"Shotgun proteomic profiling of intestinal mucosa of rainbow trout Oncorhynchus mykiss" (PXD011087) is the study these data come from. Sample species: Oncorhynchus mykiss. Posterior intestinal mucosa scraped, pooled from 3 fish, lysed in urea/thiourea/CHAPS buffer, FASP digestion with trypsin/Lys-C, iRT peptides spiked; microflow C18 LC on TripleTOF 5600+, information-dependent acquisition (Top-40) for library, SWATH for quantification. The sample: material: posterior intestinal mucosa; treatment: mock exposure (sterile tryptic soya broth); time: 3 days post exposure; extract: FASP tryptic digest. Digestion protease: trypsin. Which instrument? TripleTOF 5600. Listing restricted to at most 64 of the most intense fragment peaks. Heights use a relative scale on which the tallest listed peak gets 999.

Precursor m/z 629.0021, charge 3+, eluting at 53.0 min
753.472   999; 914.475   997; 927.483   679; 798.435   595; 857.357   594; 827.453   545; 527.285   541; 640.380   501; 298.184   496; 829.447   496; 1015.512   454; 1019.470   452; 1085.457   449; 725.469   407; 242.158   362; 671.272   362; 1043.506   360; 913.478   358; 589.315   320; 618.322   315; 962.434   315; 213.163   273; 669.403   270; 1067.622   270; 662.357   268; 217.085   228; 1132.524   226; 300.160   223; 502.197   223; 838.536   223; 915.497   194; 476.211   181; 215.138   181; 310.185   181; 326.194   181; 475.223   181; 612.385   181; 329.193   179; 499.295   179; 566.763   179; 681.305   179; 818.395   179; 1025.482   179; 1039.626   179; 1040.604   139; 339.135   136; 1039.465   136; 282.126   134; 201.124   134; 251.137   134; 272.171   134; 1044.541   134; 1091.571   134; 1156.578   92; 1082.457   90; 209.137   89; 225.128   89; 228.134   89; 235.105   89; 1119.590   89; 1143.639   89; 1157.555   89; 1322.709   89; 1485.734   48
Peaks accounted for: 818.395 (y6) | 962.434 (y8) | 1019.470 (y9) | 1132.524 (y10) | 566.763 (y10(2+)) | 527.285 (b5) | 640.380 (b6) | 753.472 (b7) | 1067.622 (b11) | 310.185 (b3-NH3) | 612.385 (a6) | 725.469 (a7) | 1039.626 (a11) | 228.134 (internal IGG)
Peptide call: RGIAELLIGGSHYQENK (90%)
Chemical formula: C82H133N25O26; Monoisotopic mass: 1883.9854 Da; Mass error: -0.5 ppm; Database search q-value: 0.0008; Precursor neutral mass: 1883.984 Da; Order not fixed by the main ion series: R1-E5, G10-S11, H12-K17